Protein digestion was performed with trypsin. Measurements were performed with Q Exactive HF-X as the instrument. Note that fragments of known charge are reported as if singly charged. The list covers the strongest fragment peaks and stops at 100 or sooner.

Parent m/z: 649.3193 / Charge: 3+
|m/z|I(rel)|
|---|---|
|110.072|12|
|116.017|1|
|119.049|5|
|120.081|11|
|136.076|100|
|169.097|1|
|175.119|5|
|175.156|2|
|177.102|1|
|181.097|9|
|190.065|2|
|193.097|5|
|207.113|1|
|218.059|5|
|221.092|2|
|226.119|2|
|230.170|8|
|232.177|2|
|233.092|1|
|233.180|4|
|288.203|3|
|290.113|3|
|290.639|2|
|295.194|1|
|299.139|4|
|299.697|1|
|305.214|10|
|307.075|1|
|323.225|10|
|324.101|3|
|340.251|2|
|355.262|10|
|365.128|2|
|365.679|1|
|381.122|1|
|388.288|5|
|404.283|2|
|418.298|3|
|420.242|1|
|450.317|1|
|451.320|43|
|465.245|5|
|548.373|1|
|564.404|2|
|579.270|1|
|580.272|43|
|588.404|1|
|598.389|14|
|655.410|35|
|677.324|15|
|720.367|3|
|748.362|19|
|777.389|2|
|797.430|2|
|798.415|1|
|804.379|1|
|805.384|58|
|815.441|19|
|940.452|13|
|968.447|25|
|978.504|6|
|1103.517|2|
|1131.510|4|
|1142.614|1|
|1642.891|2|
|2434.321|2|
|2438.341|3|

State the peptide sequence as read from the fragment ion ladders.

The neutral mass of the precursor (m/z 649.3193, 3+) is 1944.936 Da.

We read the y series from the C-terminus, starting from water plus a proton (19.018):
y1 451.320: +432.302 = K(+304.21)
y2 598.389: +147.069 = F
y3 655.410: +57.021 = G
y4 815.441: +160.031 = C(+57.02)
y5 978.504: +163.063 = Y
From the last y ion to the intact peptide (MH+): 967.44 = a stretch of undetermined residues

Reading from the N-terminal end, the b series starts at a proton (1.007):
b1 465.245: +464.238 = C(+57.02) with the terminal +304.21
b2 580.272: +115.027 = D
b3 677.324: +97.052 = P
b4 748.362: +71.038 = A
b5 805.384: +57.022 = G
b6 968.447: +163.063 = Y
b7 1131.510: +163.063 = Y

For the matched peptide, (tmtpro)-C(cam)DPAGYYC(cam)GFK(tmtpro), the calculated mass is 1944.936 Da.

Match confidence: 99%
Explained peaks: {"120.08": "imm(F)", "136.08": "imm(Y)", "169.10": "internal-PA", "190.07": "internal-C(cam)G-CO", "193.10": "internal-GY-CO", "218.06": "internal-C(cam)G", "221.09": "internal-GY", "226.12": "internal-PAG", "299.70": "y_2²⁺", "305.21": "cleaved tag", "324.10": "internal-YC(cam)", "365.13": "internal-C(cam)GF", "381.12": "internal-YC(cam)G", "451.32": "y_1", "465.25": "b_1", "580.27": "b_2", "598.39": "y_2", "655.41": "y_3", "677.32": "b_3", "720.37": "a_4", "748.36": "b_4", "777.39": "a_5", "797.43": "y_4-H2O", "798.42": "y_4-NH3", "805.38": "b_5", "815.44": "y_4", "940.45": "a_6", "968.45": "b_6", "978.50": "y_5", "1103.52": "a_7", "1131.51": "b_7"}